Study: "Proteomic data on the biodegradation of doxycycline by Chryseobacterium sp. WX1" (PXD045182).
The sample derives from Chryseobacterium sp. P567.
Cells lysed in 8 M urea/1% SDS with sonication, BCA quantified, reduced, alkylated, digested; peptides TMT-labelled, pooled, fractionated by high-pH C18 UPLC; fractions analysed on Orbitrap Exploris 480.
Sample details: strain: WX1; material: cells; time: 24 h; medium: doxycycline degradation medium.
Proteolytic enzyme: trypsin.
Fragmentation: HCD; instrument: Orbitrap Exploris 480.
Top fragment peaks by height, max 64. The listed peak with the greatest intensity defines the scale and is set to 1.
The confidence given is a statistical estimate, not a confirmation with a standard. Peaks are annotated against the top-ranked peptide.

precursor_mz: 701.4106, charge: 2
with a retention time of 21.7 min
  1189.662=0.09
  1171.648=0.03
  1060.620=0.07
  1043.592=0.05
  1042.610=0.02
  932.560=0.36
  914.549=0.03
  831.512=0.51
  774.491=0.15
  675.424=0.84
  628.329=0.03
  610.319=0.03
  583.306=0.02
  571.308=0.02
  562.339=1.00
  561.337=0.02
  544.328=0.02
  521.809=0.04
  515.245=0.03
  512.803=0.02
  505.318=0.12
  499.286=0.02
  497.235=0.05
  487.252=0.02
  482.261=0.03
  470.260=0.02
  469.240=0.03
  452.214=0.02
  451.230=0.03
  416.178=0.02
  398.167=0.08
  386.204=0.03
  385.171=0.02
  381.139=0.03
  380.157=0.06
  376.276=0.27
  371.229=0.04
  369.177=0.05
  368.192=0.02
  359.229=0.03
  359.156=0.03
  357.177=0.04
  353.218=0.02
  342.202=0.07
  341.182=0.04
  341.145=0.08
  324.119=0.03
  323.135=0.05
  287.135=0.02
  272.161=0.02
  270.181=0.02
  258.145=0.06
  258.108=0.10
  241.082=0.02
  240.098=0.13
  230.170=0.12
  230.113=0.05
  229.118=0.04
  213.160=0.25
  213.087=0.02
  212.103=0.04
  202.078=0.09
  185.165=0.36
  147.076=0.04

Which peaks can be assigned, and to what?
[(376.276, "y1 +K(+229.16)"), (505.318, "y2 +E"), (562.339, "y3 +G"), (675.424, "y4 +I"), (774.491, "y5 +V"), (831.512, "y6 +G"), (932.560, "y7 +T"), (1060.620, "y8 +Q"), (1189.662, "y9 +E"), (213.160, "b2 +LV"), (342.202, "b3 +E"), (470.260, "b4 +Q"), (571.308, "b5 +T"), (628.329, "b6 +G"), (544.328, "y3-H2O"), (914.549, "y7-H2O"), (1042.610, "y8-H2O"), (1043.592, "y8-NH3"), (521.809, "y8-H2O^2+"), (1171.648, "y9-H2O"), (610.319, "b6-H2O"), (185.165, "a2"), (212.103, "internal QT-H2O"), (229.118, "internal VE"), (230.113, "internal QT"), (240.098, "internal EQ-H2O"), (258.108, "internal EQ"), (258.145, "internal TGV"), (270.181, "internal GVI"), (287.135, "internal QTG"), (341.145, "internal EQT-H2O"), (357.177, "internal VEQ"), (359.156, "internal EQT"), (371.229, "internal TGVI"), (386.204, "internal QTGV"), (416.178, "internal EQTG"), (230.170, "tag ion")]

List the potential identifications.
LVEQTGVIGEK(+229.16)
Confidence: 99%
Lower-ranked matches: none in contention